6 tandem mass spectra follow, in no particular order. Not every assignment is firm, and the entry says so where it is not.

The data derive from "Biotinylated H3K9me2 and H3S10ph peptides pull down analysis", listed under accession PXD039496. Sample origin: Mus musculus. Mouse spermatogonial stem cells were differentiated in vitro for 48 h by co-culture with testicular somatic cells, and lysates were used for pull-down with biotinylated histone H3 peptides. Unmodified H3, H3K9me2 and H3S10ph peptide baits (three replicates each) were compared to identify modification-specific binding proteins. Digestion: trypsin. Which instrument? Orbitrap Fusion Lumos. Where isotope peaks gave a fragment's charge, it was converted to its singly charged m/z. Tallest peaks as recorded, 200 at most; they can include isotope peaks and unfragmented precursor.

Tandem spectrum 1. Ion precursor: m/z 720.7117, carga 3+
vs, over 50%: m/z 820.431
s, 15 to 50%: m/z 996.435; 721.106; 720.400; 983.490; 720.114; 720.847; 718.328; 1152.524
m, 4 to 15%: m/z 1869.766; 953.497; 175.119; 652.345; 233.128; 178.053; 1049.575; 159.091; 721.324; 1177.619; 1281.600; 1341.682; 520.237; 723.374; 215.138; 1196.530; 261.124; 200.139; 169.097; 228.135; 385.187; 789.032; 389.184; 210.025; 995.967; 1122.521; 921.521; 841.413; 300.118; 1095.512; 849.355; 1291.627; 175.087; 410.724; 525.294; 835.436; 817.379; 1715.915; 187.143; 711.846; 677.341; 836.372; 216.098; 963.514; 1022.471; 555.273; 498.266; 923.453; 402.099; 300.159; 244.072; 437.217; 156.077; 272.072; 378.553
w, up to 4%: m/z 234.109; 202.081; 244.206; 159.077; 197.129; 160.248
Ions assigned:
  175.12 y1 +R
  652.35 y6
  723.37 y7 +A
  820.43 y8 +P
  410.72 y8^2+
  983.49 y9 +Y
  215.14 b2 +LT
  921.52 b9
  1049.58 b10 +Q
  525.29 b10^2+
  1177.62 b11 +Q
  197.13 b2-H2O
  187.14 a2
  228.14 int GVA
  389.18 int QYP
  498.27 int LQQQ
Match: LTSALHGLQQQYPAYSGVAR
Estimated probability: 90%
Matched intensity: 33%; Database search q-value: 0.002; Protein match: Nucleolar protein 6 (Nol6, Q8R5K4); Protein positions: 843-862; Protein's organism: Mus musculus

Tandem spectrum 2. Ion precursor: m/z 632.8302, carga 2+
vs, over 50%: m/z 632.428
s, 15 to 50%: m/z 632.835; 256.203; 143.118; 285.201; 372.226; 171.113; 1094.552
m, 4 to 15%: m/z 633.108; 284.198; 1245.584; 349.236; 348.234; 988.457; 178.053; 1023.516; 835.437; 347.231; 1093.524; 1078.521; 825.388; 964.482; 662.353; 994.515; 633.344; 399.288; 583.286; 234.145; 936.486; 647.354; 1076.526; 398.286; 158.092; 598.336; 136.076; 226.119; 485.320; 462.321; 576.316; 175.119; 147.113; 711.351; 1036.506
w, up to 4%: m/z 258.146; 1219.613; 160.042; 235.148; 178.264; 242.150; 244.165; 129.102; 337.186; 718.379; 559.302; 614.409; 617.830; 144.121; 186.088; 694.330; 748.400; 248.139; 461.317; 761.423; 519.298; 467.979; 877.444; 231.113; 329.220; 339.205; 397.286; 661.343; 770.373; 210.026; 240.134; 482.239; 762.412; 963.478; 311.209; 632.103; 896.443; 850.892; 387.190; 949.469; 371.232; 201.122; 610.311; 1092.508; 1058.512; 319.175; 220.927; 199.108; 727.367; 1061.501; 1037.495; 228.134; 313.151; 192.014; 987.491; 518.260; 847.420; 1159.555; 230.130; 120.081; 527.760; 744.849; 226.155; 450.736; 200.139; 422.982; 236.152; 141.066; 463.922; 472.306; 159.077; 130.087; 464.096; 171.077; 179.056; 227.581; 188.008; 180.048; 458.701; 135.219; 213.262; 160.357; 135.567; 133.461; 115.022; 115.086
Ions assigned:
  147.11 y1 +K
  372.23 y3 +PQ
  519.30 y4 +F
  576.32 y5 +G
  647.35 y6 +A
  748.40 y7 +T
  835.44 y8 +S
  936.49 y9 +T
  1023.52 y10 +S
  1094.55 y11 +A
  171.11 b2 +AV
  242.15 b3 +A
  129.10 y1-H2O
  130.09 y1-NH3
  258.15 y2-NH3
  1076.53 y11-H2O
  143.12 a2
  632.84 precursor^2+
  120.08 imm F
  144.12 a2 isotope
Match: AVASTSTAGFPQK
Estimated probability: 99%
Matched intensity: 28%; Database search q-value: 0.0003; Protein match: Melanoma-associated antigen B4 (Mageb4, A2A9R3); Protein positions: 49-61; Protein's organism: Mus musculus

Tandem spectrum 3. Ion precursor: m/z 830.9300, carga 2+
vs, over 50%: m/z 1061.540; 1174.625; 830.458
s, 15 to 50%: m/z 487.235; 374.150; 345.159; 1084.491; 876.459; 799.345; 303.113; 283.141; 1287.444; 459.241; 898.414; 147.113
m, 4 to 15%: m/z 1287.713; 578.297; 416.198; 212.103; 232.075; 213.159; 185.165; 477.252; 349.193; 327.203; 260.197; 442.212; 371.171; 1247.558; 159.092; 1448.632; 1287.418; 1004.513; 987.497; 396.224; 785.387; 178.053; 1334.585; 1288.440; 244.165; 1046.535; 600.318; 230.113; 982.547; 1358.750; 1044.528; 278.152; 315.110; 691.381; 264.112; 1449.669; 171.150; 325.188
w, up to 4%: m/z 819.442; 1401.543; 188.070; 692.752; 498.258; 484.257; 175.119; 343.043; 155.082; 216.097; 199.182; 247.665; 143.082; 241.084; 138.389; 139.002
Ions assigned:
  147.11 y1 +K
  278.15 y2 +M
  349.19 y3 +A
  477.25 y4 +Q
  578.30 y5 +T
  691.38 y6 +L
  819.44 y7 +Q
  876.46 y8 +G
  1004.51 y9 +Q
  1061.54 y10 +G
  1174.63 y11 +I
  1287.71 y12 +L
  1358.75 y13 +A
  143.08 b2 +AA
  303.11 b3 +C[+57.0215]
  374.15 b4 +A
  487.24 b5 +L
  600.32 b6 +I
  459.24 y4-H2O
  987.50 y9-NH3
  1044.53 y10-NH3
  212.10 int TQ-H2O
  230.11 int TQ
  232.08 int AC[+57.0215]
  345.16 int C[+57.0215]AL
  371.17 int GQGQ
  416.20 int AC[+57.0215]AL
Match: AAC[+57.0215]ALIGQGQLTQAMK
Estimated probability: 99%
Matched intensity: 57%; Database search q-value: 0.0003; Protein match: Signal recognition particle subunit SRP72 (Srp72, F8VQC1); Protein positions: 182-197; Protein's organism: Mus musculus

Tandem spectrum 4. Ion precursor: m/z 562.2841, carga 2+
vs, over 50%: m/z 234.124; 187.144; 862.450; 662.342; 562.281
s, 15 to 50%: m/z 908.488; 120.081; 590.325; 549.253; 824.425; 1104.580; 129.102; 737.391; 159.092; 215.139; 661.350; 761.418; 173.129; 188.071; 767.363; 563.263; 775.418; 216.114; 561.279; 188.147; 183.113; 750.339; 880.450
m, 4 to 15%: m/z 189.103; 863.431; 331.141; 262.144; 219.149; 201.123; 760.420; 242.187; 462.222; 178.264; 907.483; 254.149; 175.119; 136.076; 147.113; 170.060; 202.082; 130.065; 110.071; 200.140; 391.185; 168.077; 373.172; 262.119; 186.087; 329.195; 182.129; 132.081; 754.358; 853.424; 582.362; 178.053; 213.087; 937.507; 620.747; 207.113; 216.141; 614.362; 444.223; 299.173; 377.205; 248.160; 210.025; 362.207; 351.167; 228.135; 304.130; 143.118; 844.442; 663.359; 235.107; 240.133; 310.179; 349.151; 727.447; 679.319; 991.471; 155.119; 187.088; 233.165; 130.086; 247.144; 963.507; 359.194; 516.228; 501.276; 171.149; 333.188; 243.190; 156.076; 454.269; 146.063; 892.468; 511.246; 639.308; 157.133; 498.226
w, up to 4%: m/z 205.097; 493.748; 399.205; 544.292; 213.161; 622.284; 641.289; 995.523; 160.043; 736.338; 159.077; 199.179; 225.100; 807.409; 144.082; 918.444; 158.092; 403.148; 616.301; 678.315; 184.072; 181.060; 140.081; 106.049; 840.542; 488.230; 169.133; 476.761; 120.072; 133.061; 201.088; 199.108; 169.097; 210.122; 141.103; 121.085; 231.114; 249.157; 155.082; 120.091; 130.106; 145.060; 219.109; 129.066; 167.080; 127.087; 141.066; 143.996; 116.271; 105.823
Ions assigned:
  147.11 y1 +K
  262.14 y2 +D
  391.19 y3 +E
  462.22 y4 +A
  549.25 y5 +S
  775.42 y7 +LL
  862.45 y8 +S
  262.12 b2 +[+57.0215]-GF
  349.15 b3 +S
  662.34 b6 +LLS
  129.10 y1-H2O
  130.09 y1-NH3
  373.17 y3-H2O
  844.44 y8-H2O
  331.14 b3-H2O
  444.22 b4-H2O
  234.12 a2
  562.28 precursor^2+
  403.15 int SAED
  120.08 imm F
  121.09 imm F isotope
  130.11 y1-H2O isotope
Match: [+57.0215]-GFSLLSAEDK
Estimated probability: 65%

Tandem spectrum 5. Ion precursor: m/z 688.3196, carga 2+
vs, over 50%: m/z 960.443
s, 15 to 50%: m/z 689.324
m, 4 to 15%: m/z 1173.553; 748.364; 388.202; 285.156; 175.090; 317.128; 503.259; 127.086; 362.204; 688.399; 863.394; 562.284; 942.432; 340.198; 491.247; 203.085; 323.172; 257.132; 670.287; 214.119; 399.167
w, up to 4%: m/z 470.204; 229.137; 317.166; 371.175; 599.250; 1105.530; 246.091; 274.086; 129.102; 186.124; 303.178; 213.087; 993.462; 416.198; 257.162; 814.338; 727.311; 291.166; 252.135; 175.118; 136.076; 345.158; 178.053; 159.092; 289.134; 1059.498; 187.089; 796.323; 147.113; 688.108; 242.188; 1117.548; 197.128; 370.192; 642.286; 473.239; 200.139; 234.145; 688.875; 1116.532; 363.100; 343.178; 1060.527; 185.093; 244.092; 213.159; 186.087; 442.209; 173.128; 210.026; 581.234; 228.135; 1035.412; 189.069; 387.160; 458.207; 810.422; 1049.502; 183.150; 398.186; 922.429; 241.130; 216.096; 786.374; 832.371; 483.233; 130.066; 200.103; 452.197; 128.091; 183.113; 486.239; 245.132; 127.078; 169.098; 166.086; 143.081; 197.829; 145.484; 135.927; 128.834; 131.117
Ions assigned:
  147.11 y1 +K
  234.15 y2 +S
  291.17 y3 +G
  362.20 y4 +A
  491.25 y5 +E
  562.28 y6 +A
  748.36 y7 +W
  863.39 y8 +D
  960.44 y9 +P
  1116.53 y11 +GV
  1173.55 y12 +G
  203.09 b2 +AM
  317.13 b4 +GG
  416.20 b5 +V
  129.10 y1-H2O
  473.24 y5-H2O
  942.43 y9-H2O
  398.19 b5-H2O
  175.09 a2
  289.13 a4
  388.20 a5
  185.09 int PD-CO
  189.07 int MG
  197.13 int VP
  213.09 int PD
  214.12 int GGV
  216.10 int AGS
  246.09 int MGG
  345.16 int MGGV
  399.17 int PDW
  458.21 int WAEA
  470.20 int PDWA
  599.25 int PDWAE
  670.29 int PDWAEA
  159.09 imm W
Match: AMGGVPDWAEAGSK
Estimated probability: 99%
Matched intensity: 60%; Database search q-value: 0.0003; Protein match: U3 small nucleolar RNA-associated protein 18 homolog (Utp18, Q5SSI6); Protein positions: 184-197; Protein's organism: Mus musculus

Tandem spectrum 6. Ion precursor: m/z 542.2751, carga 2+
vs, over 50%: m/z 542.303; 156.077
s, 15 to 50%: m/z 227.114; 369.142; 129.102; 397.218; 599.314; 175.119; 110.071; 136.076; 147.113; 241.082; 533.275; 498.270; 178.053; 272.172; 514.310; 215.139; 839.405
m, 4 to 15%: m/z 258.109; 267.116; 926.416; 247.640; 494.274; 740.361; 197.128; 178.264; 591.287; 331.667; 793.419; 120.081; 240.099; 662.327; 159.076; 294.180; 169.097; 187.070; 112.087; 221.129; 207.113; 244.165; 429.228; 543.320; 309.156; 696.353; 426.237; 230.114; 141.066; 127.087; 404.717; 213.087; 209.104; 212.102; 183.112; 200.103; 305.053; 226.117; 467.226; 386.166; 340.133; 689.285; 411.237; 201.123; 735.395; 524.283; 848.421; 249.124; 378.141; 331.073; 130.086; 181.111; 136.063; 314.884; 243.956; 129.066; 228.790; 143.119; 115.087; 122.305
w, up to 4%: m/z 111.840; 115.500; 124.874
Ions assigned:
  156.08 y1 +H
  227.11 y2 +A
  397.22 y4 +AV
  498.27 y5 +T
  599.31 y6 +T
  258.11 b2 +QE
  386.17 b3 +Q
  209.10 y2-H2O
  404.72 y8-H2O^2+
  240.10 b2-H2O
  241.08 b2-NH3
  369.14 b3-NH3
  467.23 b4-H2O
  740.36 b7-H2O
  230.11 a2
  533.28 precursor-H2O^2+
  110.07 imm H
Match: QEQVTTAVAH
Estimated probability: 99%
Matched intensity: 33%; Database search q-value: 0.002; Protein match: Calcium homeostasis endoplasmic reticulum protein (Cherp, Q8CGZ0); Protein positions: 128-137; Protein's organism: Mus musculus